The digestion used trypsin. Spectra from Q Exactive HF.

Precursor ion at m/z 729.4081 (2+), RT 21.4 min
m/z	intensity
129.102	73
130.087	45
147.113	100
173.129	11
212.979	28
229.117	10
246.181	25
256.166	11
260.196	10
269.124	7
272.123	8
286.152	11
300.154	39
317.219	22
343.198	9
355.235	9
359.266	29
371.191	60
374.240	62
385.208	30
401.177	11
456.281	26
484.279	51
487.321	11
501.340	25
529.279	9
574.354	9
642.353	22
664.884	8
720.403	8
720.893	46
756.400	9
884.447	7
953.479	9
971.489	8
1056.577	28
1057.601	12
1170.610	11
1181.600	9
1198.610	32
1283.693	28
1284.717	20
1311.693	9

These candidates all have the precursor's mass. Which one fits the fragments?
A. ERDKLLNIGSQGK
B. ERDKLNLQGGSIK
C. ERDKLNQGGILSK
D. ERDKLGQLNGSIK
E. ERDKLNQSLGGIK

E. Matched b and y ions stand at 7 for A, 10 for B, 10 for C, 9 for D and 16 for E.

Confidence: 99%
Assigned peaks: 129.102 -> y1-H2O, 130.087 -> y1-NH3, 147.113 -> y1, 260.196 -> y2, 269.124 -> b2-NH3, 286.152 -> b2, 317.219 -> y3, 343.198 -> y7-NH3^2+, 374.240 -> y4, 401.177 -> b3, 487.321 -> y5, 529.279 -> b4, 574.354 -> y6, 642.353 -> b5, 664.884 -> y12^2+, 720.403 -> prec-H2O^2+, 720.893 -> prec-NH3^2+, 756.400 -> b6, 884.447 -> b7, 953.479 -> b8-H2O, 971.489 -> b8, 1181.600 -> b11-NH3, 1198.610 -> b11, 1311.693 -> b12